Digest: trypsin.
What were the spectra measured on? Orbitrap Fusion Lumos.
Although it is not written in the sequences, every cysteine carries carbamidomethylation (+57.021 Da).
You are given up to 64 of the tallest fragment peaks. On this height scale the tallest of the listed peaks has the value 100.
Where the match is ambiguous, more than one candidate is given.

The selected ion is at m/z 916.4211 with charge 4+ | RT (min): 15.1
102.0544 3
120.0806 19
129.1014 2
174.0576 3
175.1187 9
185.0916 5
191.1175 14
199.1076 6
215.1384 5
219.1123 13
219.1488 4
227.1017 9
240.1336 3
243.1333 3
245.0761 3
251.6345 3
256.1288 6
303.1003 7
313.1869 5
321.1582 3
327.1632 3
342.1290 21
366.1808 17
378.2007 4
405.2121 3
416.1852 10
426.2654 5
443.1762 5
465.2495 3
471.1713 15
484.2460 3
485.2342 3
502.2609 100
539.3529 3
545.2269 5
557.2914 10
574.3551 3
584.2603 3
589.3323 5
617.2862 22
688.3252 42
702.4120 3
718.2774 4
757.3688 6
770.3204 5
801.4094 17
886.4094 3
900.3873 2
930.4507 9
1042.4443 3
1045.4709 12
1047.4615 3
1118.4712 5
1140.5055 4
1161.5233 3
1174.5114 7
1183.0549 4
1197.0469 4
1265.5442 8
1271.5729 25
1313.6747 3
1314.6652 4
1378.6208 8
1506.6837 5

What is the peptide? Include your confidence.
#1 AFFVEEEEHFLQEAEKEEGLPEDELADPTER	0.99

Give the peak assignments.
102.0544 is imm(E) | 120.0806 is imm(F) | 175.1187 is y1 | 191.1175 is a2 | 199.1076 is internal PT | 215.1384 is internal EL-CO | 219.1123 is b2 | 227.1017 is internal PE | 243.1333 is internal EL | 245.0761 is internal ED | 251.6345 is y4++ | 342.1290 is internal PED | 366.1808 is b3 | 405.2121 is y3 | 443.1762 is internal DPTE | 465.2495 is b4 | 471.1713 is internal PEDE | 484.2460 is y4-H2O | 485.2342 is y4-NH3 | 502.2609 is y4 | 617.2862 is y5 | 688.3252 is y6 | 801.4094 is y7 | 930.4507 is y8 | 1045.4709 is y9 | 1118.4712 is b9 | 1174.5114 is y10 | 1265.5442 is b10 | 1271.5729 is y11 | 1378.6208 is b11 | 1506.6837 is b12

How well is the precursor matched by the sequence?
m/z calculated: 916.4219. Resulting error: -0.8 ppm.

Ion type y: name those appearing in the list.
y1, y3, y4, y5, y6, y7, y8, y9, y10 and y11.

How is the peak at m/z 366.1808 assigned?
For m/z 366.1808, the assignment is b3: the first 3 residues (AFF), charge 1+.